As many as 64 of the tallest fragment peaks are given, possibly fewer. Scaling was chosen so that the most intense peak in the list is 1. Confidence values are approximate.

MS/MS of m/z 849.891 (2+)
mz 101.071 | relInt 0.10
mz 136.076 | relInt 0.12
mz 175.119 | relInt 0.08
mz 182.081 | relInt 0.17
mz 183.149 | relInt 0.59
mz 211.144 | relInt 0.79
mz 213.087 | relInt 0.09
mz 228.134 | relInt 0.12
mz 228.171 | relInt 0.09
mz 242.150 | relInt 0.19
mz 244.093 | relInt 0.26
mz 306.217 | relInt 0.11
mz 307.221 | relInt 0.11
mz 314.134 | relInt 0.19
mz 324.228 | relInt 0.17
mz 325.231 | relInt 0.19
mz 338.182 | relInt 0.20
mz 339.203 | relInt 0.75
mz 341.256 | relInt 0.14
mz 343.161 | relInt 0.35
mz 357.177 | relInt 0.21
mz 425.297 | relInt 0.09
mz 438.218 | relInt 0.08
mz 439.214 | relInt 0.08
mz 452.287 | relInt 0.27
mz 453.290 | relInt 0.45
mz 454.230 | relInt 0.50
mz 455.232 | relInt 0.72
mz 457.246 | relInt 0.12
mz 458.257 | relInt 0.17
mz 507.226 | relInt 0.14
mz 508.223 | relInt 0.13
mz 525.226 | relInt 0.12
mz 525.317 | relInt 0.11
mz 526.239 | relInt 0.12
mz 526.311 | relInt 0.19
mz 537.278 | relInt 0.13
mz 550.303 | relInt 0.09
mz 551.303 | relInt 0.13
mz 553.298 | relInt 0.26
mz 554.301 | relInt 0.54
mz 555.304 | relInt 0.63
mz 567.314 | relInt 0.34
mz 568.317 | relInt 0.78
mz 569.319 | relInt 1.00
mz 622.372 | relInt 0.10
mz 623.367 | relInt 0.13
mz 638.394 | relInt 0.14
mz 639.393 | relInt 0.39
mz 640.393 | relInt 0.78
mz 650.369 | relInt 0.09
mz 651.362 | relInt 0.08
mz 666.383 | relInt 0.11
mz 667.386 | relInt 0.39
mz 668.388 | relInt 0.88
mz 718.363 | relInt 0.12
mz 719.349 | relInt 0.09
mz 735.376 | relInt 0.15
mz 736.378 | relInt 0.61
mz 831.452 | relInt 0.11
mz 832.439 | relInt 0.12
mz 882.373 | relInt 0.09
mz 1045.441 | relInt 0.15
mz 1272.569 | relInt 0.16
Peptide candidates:
  TPDIGAVYSGMGPDYR: 65%
  none of these: 35%
Observed mass: 1697.767 Da
Peak labels: y1 at 175.119, y2 at 338.182, y8 at 882.373, y9 at 1045.441, y12 at 1272.569, b3 at 314.134, imm Y at 136.076

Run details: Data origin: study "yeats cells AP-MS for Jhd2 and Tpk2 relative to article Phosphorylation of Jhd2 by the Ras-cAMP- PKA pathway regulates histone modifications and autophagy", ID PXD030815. organism=Saccharomyces cerevisiae. Yeast grown in YPD to OD600 1.0; bead-beater lysis; anti-FLAG or IgG bead pull-down of tagged bait; on-bead reduction, alkylation, trypsin digestion; C18 desalting; nanoLC (PepMap C18, 70 min gradient) on Q Exactive HF, DDA; Proteome Discoverer search with phosphosites. Sample details: material: affinity-purified protein complexes from cell lysate; medium: YPD rich medium; time: grown to OD600 1.0; extract: anti-FLAG or IgG bead affinity purification, on-bead trypsin digest. The peptides result from digestion with trypsin. The fragmentation method was HCD, and the measurements were made on Q Exactive HF.